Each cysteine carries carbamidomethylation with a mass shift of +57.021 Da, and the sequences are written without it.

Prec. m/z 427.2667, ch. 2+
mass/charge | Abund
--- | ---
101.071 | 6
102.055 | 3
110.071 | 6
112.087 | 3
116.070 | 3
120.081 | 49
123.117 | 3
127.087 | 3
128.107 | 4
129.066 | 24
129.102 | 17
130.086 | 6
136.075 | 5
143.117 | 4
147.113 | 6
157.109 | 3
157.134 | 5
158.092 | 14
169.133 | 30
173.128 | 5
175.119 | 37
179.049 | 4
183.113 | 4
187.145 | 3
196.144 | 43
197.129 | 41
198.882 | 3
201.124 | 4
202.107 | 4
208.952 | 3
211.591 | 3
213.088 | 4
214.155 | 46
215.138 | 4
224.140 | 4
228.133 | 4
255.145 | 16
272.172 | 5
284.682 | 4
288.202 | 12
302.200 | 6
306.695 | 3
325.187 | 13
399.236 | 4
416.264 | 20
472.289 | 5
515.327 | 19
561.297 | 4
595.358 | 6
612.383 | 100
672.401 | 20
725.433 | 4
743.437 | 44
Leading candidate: QIPVQLR, confident
Molecular formula: C38H68N12O10; Calculated mass: 852.5181 Da; Precursor mass error: +0.8 ppm; Share of listed intensity explained: 42%; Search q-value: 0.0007; Source protein: HSF-type DNA-binding domain-containing protein (PTTT1_LOCUS29496, A0A8J9TPV7); Protein positions: 300-306; Species: Phaeodactylum tricornutum; Stretches of unproven order: Q1-I2
Interpreted peaks:
101.07,a1+
112.09,immonium R-NH3
157.11,y1-H2O+
158.09,y1-NH3+
175.12,y1+
214.16,a2+
224.14,b2-H2O+
288.20,y2+
306.70,y5++
325.19,internal-PVQ
399.24,y3-NH3+
416.26,y3+
515.33,y4+
595.36,y5-NH3+
612.38,y5+

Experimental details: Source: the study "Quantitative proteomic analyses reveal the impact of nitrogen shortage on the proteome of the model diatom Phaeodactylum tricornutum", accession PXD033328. Species of origin: Phaeodactylum tricornutum. The study provides a reference proteome of the model diatom Phaeodactylum tricornutum under nitrogen shortage. Cells were grown for 7 days in triplicate flasks in nitrogen-rich (10N10P) or nitrate-free (00N10P) artificial seawater medium, and proteomes were compared by label-free quantitative proteomics. Sample details: strain: Pt1 CCMP2561; material: cells; time: 7 days. Digestion of the proteins employed trypsin. The fragmentation method was HCD, and the measurements were made on Q Exactive HF.